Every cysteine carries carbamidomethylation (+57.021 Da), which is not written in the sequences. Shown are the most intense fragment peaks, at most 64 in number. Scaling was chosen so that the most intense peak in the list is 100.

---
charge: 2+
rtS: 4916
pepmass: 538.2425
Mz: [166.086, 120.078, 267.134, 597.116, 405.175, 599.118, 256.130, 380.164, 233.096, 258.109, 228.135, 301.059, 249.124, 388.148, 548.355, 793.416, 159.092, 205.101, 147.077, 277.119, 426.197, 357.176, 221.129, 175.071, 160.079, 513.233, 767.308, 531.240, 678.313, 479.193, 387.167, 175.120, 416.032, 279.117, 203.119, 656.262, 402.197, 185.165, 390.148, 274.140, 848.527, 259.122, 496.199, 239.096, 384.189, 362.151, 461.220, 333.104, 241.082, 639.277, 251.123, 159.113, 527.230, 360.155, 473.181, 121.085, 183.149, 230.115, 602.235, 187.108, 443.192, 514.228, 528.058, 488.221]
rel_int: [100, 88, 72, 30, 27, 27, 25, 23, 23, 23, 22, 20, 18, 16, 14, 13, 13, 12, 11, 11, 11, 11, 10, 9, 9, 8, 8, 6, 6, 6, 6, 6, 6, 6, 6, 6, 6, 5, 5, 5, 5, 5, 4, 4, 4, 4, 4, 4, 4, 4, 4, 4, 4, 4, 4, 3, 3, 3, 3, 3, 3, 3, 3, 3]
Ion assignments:
166.086  y1 +F
267.134  y2 +T
175.071  b2 +SS
274.140  b3 +V
402.197  b4 +Q
531.240  b5 +E
678.313  b6 +F
249.124  y2-H2O
380.164  y3-H2O
527.230  y4-H2O
256.130  b3-H2O
384.189  b4-H2O
513.233  b5-H2O
147.077  a2
357.176  int(VQE)
387.167  int(QEF-H2O)
405.175  int(QEF)
Suggested sequence: SSVQEFMTF (prob. 99%)
Monoisotopic mass: 1074.4692 Da
Precursor mass error: +1.2 ppm
Peptide ends: one end was not made by the enzyme

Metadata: Species listed for the study: Homo sapiens and Mus musculus. Protease used: trypsin. Mass spectrometer: Q Exactive.